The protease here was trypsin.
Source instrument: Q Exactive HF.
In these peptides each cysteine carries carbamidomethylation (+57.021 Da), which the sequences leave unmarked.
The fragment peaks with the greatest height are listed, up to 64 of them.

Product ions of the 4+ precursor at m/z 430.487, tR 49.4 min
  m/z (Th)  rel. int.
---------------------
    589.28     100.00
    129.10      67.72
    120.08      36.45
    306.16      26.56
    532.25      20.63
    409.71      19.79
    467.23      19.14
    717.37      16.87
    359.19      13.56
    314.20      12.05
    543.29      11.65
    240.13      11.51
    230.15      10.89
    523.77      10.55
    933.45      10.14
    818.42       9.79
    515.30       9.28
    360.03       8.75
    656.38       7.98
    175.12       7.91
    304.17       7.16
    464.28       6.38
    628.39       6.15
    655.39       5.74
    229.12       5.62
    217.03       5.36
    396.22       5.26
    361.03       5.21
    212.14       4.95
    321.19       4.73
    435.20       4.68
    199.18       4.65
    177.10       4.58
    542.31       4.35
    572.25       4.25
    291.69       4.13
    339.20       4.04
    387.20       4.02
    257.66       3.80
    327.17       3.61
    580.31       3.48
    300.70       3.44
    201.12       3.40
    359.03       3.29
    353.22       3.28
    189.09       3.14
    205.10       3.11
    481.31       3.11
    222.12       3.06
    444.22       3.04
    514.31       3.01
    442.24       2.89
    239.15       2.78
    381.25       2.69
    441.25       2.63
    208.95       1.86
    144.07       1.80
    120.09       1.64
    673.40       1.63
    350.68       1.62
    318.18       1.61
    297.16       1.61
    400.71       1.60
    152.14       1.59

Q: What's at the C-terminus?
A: R = arginine.

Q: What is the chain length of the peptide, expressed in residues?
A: Peptide length = 15 residues.

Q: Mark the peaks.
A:
y1 +R: 175.12
y2 +M: 306.16
y3 +E: 435.20
y4 +P: 532.25
y5 +G: 589.28
y6 +K: 717.37
y6^2+: 359.19
y7 +T: 818.42
y7^2+: 409.71
y8 +D: 933.45
y8^2+: 467.23
y9^2+ +L: 523.77
y10^2+ +L: 580.31
b6: 673.40
y5-17: 572.25
y6-17^2+: 350.68
y7-18^2+: 400.71
b2-18: 239.15
b2-17: 240.13
b2-18^2+: 120.08
b3-17: 339.20
b4-17: 396.22
b5-18: 542.31
b5-17: 543.29
b6-18: 655.39
b6-17: 656.38
internal GF-28: 177.10
internal LD-28: 201.12
internal GF: 205.10
internal TK-18: 212.14
internal LD: 229.12
internal TK: 230.15
internal VGF: 304.17
internal GFL: 318.18

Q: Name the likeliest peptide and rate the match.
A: QKVGFLLDTKGPEMR
Confidence: very strong

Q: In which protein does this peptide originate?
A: Pyruvate kinase (pyk, A0AAX1K3G1), residues 81 to 95.

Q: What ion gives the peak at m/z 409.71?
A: You are looking at y7^2+ at m/z 409.71, which corresponds to the last 7 residues (TKGPEMR), charge 2+.